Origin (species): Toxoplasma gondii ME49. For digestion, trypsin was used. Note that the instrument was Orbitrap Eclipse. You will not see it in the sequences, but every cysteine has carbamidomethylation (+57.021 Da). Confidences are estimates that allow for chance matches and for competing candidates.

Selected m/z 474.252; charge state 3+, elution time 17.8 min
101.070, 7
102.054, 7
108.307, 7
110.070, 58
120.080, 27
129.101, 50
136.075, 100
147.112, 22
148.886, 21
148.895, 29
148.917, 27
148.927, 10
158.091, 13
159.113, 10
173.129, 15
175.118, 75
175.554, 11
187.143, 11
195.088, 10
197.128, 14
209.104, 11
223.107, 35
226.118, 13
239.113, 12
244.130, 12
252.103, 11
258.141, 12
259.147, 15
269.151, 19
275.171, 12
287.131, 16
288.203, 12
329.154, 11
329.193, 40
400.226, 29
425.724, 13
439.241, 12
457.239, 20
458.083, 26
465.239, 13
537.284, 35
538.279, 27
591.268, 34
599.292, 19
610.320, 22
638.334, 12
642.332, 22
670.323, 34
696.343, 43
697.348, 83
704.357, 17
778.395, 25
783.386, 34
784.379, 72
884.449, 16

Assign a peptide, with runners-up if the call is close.
RGDGVGGALTHAPGR
Estimated confidence: high

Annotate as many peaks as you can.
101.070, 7 [unknown]
102.054, 7 [unknown]
108.307, 7 [unknown]
110.070, 58 [imm. H]
120.080, 27 [unknown]
129.101, 50 [unknown]
136.075, 100 [unknown]
147.112, 22 [unknown]
148.886, 21 [unknown]
148.895, 29 [unknown]
148.917, 27 [unknown]
148.927, 10 [unknown]
158.091, 13 [y1-NH3]
159.113, 10 [unknown]
173.129, 15 [unknown]
175.118, 75 [y1]
175.554, 11 [unknown]
187.143, 11 [unknown]
195.088, 10 [unknown]
197.128, 14 [unknown]
209.104, 11 [unknown]
223.107, 35 [unknown]
226.118, 13 [internal APG]
239.113, 12 [unknown]
244.130, 12 [unknown]
252.103, 11 [unknown]
258.141, 12 [unknown]
259.147, 15 [unknown]
269.151, 19 [y5^2+]
275.171, 12 [unknown]
287.131, 16 [unknown]
288.203, 12 [unknown]
329.154, 11 [b3]
329.193, 40 [y3]
400.226, 29 [y4]
425.724, 13 [unknown]
439.241, 12 [unknown]
457.239, 20 [unknown]
458.083, 26 [unknown]
465.239, 13 [unknown]
537.284, 35 [y5]
538.279, 27 [y12-NH3^2+]
591.268, 34 [unknown]
599.292, 19 [b7]
610.320, 22 [unknown]
638.334, 12 [y6]
642.332, 22 [a8]
670.323, 34 [b8]
696.343, 43 [unknown]
697.348, 83 [unknown]
704.357, 17 [unknown]
778.395, 25 [unknown]
783.386, 34 [unknown]
784.379, 72 [unknown]
884.449, 16 [b10]

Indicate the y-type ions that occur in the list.
y1, y3, y4, y5 and y6.